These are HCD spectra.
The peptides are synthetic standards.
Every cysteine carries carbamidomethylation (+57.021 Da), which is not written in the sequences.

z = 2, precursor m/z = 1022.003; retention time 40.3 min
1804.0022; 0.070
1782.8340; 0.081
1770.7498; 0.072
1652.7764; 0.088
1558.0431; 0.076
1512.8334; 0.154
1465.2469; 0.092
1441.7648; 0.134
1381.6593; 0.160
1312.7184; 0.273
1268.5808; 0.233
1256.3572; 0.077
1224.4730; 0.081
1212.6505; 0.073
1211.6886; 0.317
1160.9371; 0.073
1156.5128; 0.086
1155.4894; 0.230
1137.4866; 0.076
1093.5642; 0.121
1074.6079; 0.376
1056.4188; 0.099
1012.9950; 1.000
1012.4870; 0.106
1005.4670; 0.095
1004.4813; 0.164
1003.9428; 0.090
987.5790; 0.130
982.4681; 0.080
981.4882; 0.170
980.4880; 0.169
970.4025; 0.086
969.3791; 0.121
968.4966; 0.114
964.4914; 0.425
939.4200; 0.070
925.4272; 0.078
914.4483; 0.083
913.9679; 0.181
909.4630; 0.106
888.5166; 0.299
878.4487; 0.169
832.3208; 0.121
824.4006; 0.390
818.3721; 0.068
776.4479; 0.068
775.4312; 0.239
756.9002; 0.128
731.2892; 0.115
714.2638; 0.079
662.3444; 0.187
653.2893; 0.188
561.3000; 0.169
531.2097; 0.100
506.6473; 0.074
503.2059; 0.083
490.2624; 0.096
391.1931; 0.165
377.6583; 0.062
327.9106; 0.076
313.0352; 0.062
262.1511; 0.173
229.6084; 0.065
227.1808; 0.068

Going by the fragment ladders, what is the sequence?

Neutral mass 2041.991 Da (precursor m/z 1022.003, 2+).

The y ladder begins at 19.018 (water plus a proton) and is read from the C-terminus:
y2 262.1511: +243.1333 = tentatively D + K, or R + S, order unknown
y3 391.1931: +129.0420 = E
y4 490.2624: +99.0693 = V
y5 561.3000: +71.0376 = A
y6 662.3444: +101.0444 = T
y7 775.4312: +113.0868 = L/I
y8 888.5166: +113.0854 = L/I
y9 987.5790: +99.0624 = V
y10 1074.6079: +87.0289 = S
y12 1312.7184: +238.1105 = tentatively H + T, order unknown
y13 1441.7648: +129.0464 = E
From the final y ion to the whole peptide (MH+): 601.23 = a gap of unknown composition

b ladder from the N-terminus, baseline proton = 1.007:
b(n) 531.2097: +530.2024 = a gap of unknown composition
b(n) 731.2892: +200.0795 = tentatively A + E, order unknown
b(n) 832.3208: +101.0316 = T
b(n) 969.3791: +137.0583 = H
b(n) 1056.4188: +87.0397 = S
b(n) 1155.4894: +99.0706 = V
b(n) 1268.5808: +113.0914 = L/I
b(n) 1381.6593: +113.0785 = L/I

Between the cleavages of b 531.2097 and y 1441.7648, by the precursor mass: 71.03 = A

Together the steps give (530.2024 Da)AETHSVLLTAVE(243.1333 Da), with each open stretch written as its mass. Any L could be I.

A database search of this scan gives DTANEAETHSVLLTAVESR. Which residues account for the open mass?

530.2024 = DTANE (calculated 530.197)
243.1333 = SR (calculated 243.133)
The whole peptide comes to 2041.992 Da, against 2041.991 measured.

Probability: 0.99
Ion assignments:
ion	m/z
prec-H2O++	1012.9950
y18++	964.4914
y10+	1074.6079
y11+	1211.6886
y8+	888.5166
y12+	1312.7184
y7+	775.4312
b12+	1268.5808
b11+	1155.4894
y6+	662.3444
y17++	913.9679
y2+	262.1511
y16++	878.4487
y5+	561.3000
y3+	391.1931
b13+	1381.6593
y13+	1441.7648
y9+	987.5790
y14++	756.9002
b8+	832.3208
b9+	969.3791
b7+	731.2892
b5+	531.2097
b10+	1056.4188
y4+	490.2624
a5+	503.2059
b7-NH3+	714.2638
b11-H2O+	1137.4866